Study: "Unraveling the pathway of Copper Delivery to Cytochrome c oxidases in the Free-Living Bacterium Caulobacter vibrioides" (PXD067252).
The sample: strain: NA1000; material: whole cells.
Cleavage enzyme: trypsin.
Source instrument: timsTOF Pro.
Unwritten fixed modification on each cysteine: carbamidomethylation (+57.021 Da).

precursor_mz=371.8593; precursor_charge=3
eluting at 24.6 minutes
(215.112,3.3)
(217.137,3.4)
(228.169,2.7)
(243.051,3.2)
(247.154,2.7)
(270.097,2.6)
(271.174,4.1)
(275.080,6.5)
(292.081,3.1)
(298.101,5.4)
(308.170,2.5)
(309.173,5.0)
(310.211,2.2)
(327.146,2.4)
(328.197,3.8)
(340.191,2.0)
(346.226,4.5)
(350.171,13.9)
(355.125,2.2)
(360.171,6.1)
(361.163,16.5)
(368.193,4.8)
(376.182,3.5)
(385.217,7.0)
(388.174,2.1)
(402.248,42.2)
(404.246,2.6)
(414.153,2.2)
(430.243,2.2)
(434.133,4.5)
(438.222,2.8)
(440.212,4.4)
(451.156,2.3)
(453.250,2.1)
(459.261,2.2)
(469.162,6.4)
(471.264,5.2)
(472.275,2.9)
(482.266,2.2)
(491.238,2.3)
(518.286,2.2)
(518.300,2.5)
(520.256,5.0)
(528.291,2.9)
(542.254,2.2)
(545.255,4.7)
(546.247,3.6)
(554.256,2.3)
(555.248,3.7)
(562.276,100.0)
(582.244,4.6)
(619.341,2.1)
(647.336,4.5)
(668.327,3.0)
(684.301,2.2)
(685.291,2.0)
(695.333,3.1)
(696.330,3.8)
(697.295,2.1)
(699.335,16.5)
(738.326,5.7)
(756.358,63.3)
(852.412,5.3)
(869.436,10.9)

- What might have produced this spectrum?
  LMIGHCGGLR [99%]

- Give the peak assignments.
  217.137 = a2; 271.174 = y2-NH3; 275.080 = int CGG; 308.170 = int IGH; 328.197 = y3-NH3; 350.171 = y6^2; 385.217 = y4-NH3; 402.248 = y4; 545.255 = y5-NH3; 562.276 = y5; 699.335 = y6; 756.358 = y7; 852.412 = y8-NH3; 869.436 = y8

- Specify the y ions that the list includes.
  y4, y5, y6, y7 and y8.

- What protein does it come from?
  AMP nucleosidase (amn, A0A0H3C461), residues 301 to 310.